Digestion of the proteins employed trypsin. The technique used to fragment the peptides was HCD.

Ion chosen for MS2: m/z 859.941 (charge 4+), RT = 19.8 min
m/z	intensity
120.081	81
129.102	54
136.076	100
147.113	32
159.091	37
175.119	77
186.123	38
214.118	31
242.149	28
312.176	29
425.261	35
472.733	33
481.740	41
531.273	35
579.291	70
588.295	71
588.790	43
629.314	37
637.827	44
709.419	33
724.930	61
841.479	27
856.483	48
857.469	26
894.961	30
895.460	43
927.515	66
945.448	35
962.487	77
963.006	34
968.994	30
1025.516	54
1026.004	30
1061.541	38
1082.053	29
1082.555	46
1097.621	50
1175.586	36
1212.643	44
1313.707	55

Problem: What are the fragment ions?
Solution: {"175.119": "y1", "312.176": "y2", "425.261": "y3", "709.419": "y6", "856.483": "y7", "927.515": "y8", "1097.621": "y10", "1212.643": "y11", "1313.707": "y12", "894.961": "y16^2+", "1025.516": "y18^2+", "1082.053": "y19^2+", "962.487": "b8", "481.740": "b8^2+", "1061.541": "b9", "531.273": "b9^2+", "1175.586": "b10", "588.295": "b10^2+", "637.827": "b11^2+", "945.448": "b8-NH3", "472.733": "b8-H2O^2+", "579.291": "b10-H2O^2+", "629.314": "b11-NH3^2+", "186.123": "int. VN-CO", "214.118": "int. VN", "242.149": "int. GLA", "120.081": "F immonium", "136.076": "Y immonium", "159.091": "W immonium", "895.460": "y16^2+ isotope", "1082.555": "y19^2+ isotope"}

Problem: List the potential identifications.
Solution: QTTRPYSQVNVLNFTTSWTDGLAFNAVLHR
How sure: 99%
Runners-up: none found